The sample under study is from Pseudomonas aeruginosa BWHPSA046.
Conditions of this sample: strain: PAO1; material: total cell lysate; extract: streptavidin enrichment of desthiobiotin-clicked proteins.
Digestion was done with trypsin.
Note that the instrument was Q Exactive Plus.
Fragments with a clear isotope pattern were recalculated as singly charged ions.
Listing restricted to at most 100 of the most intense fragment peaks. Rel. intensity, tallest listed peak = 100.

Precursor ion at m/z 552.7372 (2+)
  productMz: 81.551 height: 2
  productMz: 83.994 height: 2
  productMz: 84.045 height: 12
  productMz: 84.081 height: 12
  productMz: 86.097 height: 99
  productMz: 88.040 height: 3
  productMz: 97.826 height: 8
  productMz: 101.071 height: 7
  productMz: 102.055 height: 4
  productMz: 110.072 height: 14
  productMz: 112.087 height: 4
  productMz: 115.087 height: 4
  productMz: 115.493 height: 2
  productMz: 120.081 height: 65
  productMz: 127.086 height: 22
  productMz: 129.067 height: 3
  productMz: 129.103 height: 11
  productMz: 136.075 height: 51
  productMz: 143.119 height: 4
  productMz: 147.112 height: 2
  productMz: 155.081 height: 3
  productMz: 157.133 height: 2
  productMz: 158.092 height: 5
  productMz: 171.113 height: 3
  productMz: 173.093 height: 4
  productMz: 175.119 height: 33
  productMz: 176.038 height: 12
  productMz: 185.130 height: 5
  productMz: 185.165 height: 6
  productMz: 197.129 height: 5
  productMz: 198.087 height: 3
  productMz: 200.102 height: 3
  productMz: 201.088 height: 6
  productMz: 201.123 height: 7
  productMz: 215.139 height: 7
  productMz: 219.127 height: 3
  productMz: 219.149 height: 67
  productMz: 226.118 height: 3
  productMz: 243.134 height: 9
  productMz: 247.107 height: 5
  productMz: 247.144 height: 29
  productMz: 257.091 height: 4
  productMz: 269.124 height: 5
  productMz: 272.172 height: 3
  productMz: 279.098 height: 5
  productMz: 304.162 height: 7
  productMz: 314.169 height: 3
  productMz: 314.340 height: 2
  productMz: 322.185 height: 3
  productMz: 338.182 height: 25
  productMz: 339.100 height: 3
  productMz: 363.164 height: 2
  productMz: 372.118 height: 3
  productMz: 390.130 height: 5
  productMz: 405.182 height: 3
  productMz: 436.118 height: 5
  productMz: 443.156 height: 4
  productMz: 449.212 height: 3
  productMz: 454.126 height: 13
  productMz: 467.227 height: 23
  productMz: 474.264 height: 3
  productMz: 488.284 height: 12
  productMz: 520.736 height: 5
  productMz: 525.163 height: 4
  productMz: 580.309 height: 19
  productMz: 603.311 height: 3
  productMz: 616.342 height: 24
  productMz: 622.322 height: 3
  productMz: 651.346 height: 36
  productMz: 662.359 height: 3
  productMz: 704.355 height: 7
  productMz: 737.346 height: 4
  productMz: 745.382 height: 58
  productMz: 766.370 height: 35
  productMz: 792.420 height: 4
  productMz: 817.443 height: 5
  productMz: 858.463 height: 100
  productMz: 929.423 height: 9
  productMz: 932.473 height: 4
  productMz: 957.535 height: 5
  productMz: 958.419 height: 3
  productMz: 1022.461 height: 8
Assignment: [+27.9949]-M[+15.9949]YDAIEYR
Probability: 0.90
Next best: none
Calculated mass: 1103.4594 Da
Error: +0.4 ppm
Share of listed intensity explained: 39%
Bonds covered: 7 of 7
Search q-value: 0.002
Measured neutral mass: 1103.460 Da
Assigned peaks:
| m/z | ion |
|---|---|
| 86.097 | imm. L/I |
| 136.075 | imm. Y |
| 651.346 | y5 |
| 766.370 | y6 |
| 175.119 | y1 |
| 338.182 | y2 |
| 467.227 | y3 |
| 580.309 | y4 |
| 454.126 | b3 |
| 176.038 | b1 |
| 84.045 | imm. E-H2O |
| 158.092 | y1-NH3 |
| 520.736 | precursor-CH4SO 2+ |
| 390.130 | b3-CH4SO |
| 436.118 | b3-H2O |
| 525.163 | b4 |
| 102.055 | imm. E |
| 112.087 | imm. R-NH3 |
| 339.100 | b2 |
| 314.169 | int AIE |
| 449.212 | y3-H2O |
| 88.040 | imm. D |